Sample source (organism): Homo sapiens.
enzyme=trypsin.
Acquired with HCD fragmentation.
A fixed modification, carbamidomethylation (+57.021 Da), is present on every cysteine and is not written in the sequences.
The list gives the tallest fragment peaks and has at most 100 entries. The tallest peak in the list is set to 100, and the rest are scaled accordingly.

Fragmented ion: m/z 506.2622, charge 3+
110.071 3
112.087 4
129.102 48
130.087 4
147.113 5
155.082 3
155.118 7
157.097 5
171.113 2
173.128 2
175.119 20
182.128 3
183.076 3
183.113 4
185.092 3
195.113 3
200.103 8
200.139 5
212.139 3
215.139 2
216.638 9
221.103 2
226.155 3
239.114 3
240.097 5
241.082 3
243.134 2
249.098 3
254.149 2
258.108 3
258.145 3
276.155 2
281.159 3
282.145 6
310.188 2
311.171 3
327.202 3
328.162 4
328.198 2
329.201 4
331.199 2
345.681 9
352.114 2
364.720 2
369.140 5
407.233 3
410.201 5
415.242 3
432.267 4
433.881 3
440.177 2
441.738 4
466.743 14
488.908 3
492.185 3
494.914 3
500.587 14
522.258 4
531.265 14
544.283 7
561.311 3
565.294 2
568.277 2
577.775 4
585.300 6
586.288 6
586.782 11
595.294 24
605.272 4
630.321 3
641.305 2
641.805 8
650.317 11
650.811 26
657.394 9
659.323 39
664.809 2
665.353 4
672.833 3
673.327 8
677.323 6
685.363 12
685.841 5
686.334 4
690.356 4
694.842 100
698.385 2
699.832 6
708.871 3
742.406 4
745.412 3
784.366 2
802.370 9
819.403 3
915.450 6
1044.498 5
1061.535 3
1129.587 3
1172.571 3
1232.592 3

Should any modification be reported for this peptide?
Yes, the peptide is modified: deamidation on Q9.

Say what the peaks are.
112.087 (imm(R-NH3)); 175.119 (y1); 182.128 (b2-H2O); 183.113 (b2-NH3); 200.103 (int. AQ); 200.139 (b2); 215.139 (int. EL-CO); 216.638 (y3++); 240.097 (int. QE-H2O); 243.134 (int. EL); 258.108 (int. QE); 281.159 (y4++); 310.188 (b3-H2O); 311.171 (b3-NH3); 328.162 (int. AQQ); 328.198 (b3); 345.681 (y5++); 410.201 (y6++); 415.242 (y3-NH3); 432.267 (y3); 466.743 (y7++); 500.587 (precursor-NH3+++); 522.258 (y8-H2O++); 531.265 (y8++); 544.283 (y4-NH3); 561.311 (y4); 568.277 (b5-NH3); 585.300 (b5); 586.288 (y9-H2O++); 586.782 (y9-NH3++); 595.294 (y9++); 650.317 (y10-H2O++); 650.811 (y10-NH3++); 659.323 (y10++); 673.327 (y5-NH3); 685.841 (y11-H2O++); 686.334 (y11-NH3++); 690.356 (y5); 694.842 (y11++); 698.385 (b6); 802.370 (y6-NH3); 819.403 (y6); 915.450 (y7-NH3); 1044.498 (y8-NH3)

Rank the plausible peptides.
KAQQELEEQ[Deamidated]TRR (prob. 99%)

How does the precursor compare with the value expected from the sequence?
Theoretical m/z = 506.2620, thus error = +0.4 ppm.

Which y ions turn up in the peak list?
y1, y3, y4, y5, y6, y7, y8, y9, y10 and y11.

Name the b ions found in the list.
b2, b3, b5 and b6.

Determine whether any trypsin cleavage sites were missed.
The count is 2, after K1 and R11.